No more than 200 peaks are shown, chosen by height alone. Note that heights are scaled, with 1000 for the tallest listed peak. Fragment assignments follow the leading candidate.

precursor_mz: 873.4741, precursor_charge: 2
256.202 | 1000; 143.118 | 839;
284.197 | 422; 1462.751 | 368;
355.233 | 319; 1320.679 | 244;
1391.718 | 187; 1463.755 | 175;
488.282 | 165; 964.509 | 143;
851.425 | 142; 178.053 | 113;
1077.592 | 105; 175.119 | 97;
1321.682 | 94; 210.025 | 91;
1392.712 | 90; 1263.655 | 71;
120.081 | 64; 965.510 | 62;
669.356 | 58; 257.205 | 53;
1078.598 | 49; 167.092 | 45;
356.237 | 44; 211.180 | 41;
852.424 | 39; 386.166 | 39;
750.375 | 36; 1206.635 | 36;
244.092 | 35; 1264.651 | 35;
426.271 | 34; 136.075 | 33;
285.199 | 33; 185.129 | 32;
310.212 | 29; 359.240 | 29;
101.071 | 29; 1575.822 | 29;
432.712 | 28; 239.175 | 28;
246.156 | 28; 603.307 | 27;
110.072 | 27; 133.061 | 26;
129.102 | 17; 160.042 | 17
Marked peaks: 175.12 y1 | 246.16 y2 | 359.24 y3 | 488.28 y4 | 603.31 y5 | 750.38 y6 | 851.43 y7 | 964.51 y8 | 1077.59 y9 | 1206.64 y10 | 1263.66 y11 | 1320.68 y12 | 1391.72 y13 | 1462.75 y14 | 1575.82 y15 | 284.20 b2 | 355.23 b3 | 426.27 b4 | 669.36 b7 | 143.12 a1 | 256.20 a2 | 185.13 internal LA | 244.09 internal GGE | 120.08 immonium F | 257.21 a2 13C | 285.20 b2 13C | 356.24 b3 13C | 852.42 y7 13C | 965.51 y8 13C | 1078.60 y9 13C | 1264.65 y11 13C | 1321.68 y12 13C | 1392.71 y13 13C | 1463.76 y14 13C
Peptide matches: {"(cam)-LLAAGGEIITFDELAR": 0.75, "other": 0.25}
Observed mass: 1744.934 Da

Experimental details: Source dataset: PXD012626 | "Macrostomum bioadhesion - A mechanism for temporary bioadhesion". Species sampled: Macrostomum lignano. Conditions of this sample: strain: DV1; material: adhesive footprints. Protein cleavage by trypsin. The fragmentation method was HCD, and the measurements were made on Q Exactive.